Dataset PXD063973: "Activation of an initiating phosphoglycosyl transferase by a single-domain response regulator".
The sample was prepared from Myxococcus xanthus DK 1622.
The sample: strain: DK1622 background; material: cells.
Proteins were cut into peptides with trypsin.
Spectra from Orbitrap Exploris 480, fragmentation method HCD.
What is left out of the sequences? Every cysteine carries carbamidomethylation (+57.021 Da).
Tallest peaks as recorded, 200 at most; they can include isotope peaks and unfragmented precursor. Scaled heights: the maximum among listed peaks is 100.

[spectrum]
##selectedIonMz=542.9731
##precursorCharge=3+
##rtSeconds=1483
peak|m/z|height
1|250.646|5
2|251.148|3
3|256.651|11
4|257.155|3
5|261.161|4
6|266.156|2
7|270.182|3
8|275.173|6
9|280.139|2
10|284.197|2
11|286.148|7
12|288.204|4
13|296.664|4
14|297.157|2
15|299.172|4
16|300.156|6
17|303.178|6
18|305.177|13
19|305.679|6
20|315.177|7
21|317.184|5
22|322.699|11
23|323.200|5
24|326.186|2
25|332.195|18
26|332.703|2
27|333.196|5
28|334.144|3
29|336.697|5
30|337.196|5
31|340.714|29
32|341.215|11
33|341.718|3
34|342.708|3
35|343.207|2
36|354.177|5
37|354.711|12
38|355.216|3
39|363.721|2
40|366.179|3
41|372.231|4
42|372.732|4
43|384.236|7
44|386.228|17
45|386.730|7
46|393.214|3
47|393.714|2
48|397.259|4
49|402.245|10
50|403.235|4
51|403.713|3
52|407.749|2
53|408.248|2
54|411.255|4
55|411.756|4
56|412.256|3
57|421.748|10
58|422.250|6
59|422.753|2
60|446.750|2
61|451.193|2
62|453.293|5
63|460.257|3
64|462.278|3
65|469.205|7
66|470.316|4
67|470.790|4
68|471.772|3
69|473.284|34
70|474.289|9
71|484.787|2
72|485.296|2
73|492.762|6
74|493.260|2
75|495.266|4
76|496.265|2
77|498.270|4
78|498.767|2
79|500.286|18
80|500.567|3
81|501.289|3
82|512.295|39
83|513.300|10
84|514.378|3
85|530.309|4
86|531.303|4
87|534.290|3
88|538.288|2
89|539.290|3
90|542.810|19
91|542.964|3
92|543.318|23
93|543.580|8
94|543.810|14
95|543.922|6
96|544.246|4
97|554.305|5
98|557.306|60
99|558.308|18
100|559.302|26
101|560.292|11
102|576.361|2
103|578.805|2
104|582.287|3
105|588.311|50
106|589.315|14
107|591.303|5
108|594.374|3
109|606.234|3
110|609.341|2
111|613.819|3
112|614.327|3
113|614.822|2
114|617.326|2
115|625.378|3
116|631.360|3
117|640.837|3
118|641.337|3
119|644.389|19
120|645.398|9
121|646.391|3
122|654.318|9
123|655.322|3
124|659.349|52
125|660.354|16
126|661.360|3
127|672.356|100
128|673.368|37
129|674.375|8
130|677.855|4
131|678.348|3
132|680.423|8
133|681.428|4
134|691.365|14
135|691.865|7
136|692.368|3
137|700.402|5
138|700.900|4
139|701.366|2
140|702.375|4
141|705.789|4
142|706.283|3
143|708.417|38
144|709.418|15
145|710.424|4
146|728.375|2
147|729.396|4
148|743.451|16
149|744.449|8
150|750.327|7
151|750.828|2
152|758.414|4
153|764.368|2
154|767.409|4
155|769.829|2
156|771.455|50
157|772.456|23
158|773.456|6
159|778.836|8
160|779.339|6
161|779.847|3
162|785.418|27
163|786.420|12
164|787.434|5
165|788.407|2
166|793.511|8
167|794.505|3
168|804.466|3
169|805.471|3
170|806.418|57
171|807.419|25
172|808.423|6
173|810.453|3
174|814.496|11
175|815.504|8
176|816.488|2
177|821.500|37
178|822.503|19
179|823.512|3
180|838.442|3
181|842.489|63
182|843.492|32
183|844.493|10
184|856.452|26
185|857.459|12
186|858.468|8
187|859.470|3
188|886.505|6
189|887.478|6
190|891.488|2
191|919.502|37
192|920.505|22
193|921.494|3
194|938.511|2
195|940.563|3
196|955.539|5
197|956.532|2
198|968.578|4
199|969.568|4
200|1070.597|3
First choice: NLRQPVLFADAVQR
Estimated confidence: 0.99
Molecular formula: C72H119N23O20
Calculated mass: 1625.9002 Da
Precursor mass error: -1.7 ppm
Share of listed intensity explained: 35%
Bonds covered: 11 of 13
Protein: Polyketide synthase type I (MXAN_4526, Q1D3S9)
Residues: 809-822
Protein's organism: Myxococcus xanthus
Neutral mass: 1625.897 Da
Residues the ladder does not order: N1-L2, Q13-R14
Annotated peaks: 256.651 b4++ | 257.155 b4++ isotope | 296.664 b5-NH3++ | 299.172 internal-AVQ | 303.178 y2 | 305.177 b5++ | 305.679 b5++ isotope | 332.195 internal-LFA | 333.196 internal-LFA isotope | 334.144 internal-FAD | 354.711 b6++ | 355.216 b6++ isotope | 384.236 b3 | 402.245 y3 | 403.713 y7++ | 411.255 b7++ | 411.756 b7++ isotope | 412.256 b7++ 2nd isotope | 460.257 y8++ | 473.284 y4 | 474.289 y4 isotope | 484.787 b8++ | 495.266 b4-NH3 | 496.265 b4-NH3 isotope | 512.295 b4 | 513.300 b4 isotope | 588.311 y5 | 589.315 y5 isotope | 641.337 y6-H2O | 659.349 y6 | 660.354 y6 isotope | 661.360 y6 2nd isotope | 680.423 a6 | 681.428 a6 isotope | 700.402 y12++ | 700.900 y12++ isotope | 708.417 b6 | 709.418 b6 isotope | 710.424 b6 2nd isotope | 788.407 y7-H2O | 793.511 a7 | 806.418 y7 | 807.419 y7 isotope | 808.423 y7 2nd isotope | 821.500 b7 | 822.503 b7 isotope | 823.512 b7 2nd isotope | 919.502 y8 | 920.505 y8 isotope | 968.578 b8